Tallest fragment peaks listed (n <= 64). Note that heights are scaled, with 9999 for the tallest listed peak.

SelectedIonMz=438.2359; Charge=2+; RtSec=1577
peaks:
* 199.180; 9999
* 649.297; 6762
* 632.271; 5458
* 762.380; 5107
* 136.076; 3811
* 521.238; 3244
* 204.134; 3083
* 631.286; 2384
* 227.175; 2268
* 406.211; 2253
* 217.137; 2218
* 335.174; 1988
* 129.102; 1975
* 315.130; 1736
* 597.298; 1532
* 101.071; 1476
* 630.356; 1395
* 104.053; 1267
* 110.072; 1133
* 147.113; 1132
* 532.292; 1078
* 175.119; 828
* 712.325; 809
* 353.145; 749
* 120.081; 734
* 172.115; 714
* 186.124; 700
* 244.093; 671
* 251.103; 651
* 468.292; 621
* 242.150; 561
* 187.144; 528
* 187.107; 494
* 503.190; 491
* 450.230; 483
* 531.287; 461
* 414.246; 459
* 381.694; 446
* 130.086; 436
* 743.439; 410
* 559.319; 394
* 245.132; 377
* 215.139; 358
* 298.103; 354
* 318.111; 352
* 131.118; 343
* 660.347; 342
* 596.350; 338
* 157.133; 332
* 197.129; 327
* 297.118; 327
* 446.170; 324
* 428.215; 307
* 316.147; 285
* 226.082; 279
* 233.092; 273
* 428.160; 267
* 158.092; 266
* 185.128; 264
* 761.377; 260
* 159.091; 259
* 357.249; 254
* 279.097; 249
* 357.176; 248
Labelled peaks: 147.113 y1 +K, 204.134 y2 +G, 335.174 y3 +M, 406.211 y4 +A, 521.238 y5 +D, 649.297 y6 +Q, 762.380 y7 +L, 381.694 y7++, 227.175 b2 +IL, 129.102 y1-H2O, 130.086 y1-NH3, 186.124 y2-H2O, 187.107 y2-NH3, 631.286 y6-H2O, 632.271 y6-NH3, 316.147 y6-H2O++, 712.325 b7-NH3, 199.180 a2, 242.150 internal LQ, 244.093 internal QD, 315.130 internal QDA, 318.111 internal DAM, 357.176 internal LQD, 428.215 internal LQDA, 446.170 internal QDAM, 101.071 imm. Q, 104.053 imm. M
Leading candidate: ILQDAMGK
Conf.: secure
Runners-up: nothing close
Modified residues: none; Formula: C37H66N10O12S; Mass error: -1.1 ppm; Explained intensity: 70%

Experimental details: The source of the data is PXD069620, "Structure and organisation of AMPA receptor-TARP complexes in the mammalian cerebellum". The sample analysed here came from Sus scrofa domesticus. Peptides were produced with trypsin as the protease. Acquired on Q Exactive Plus with HCD.